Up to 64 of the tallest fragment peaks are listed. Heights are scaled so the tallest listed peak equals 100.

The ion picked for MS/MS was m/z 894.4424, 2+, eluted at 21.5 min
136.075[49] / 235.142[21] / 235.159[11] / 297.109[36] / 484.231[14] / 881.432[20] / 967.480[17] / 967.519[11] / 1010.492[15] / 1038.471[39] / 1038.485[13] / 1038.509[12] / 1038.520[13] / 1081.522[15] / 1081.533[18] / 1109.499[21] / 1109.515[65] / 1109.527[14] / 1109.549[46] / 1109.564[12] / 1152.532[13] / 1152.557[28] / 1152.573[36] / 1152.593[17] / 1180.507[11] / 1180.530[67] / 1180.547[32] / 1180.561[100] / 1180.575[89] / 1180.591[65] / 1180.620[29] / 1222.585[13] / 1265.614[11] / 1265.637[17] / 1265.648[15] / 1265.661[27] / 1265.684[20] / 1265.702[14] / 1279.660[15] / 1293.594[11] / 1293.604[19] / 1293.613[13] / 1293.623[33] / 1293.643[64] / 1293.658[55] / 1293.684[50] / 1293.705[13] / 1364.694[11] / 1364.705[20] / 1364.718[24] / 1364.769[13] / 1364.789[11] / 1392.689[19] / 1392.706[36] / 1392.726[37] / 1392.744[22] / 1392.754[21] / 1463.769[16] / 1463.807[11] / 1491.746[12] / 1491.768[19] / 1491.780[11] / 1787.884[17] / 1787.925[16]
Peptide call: APMYYRGAQAAIVVYD
Posterior probability: 90%
PTMs: none | Formula: C82H122N20O23S | Share of listed intensity explained: 29% | Cleavages seen: 6 of 15 | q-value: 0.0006
Peak labels: [(297.109, "y2+"), (1038.485, "b9+"), (1109.515, "b10+"), (1180.561, "b11+"), (1293.643, "b12+"), (1392.706, "b13+"), (1491.780, "b14+"), (1010.492, "a9+"), (1081.522, "a10+"), (1152.557, "a11+"), (1265.648, "a12+"), (1364.718, "a13+"), (1787.884, "parent+"), (136.075, "imm Y")]

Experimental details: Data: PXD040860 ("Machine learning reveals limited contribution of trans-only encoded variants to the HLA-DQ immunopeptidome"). The sample is from Homo sapiens. Experimental condition: run type: fraction series; strain: IHW09090; material: HLA-homozygous B lymphoblastoid cells; medium: RPMI with 15% fetal bovine serum and sodium pyruvate; extract: HLA-DQ-bound peptides (SPVL3 antibody affinity eluate); fraction: RP-HPLC fraction 22. Note that the peptides were measured with no protease digestion. Instrument used: TripleTOF 5600.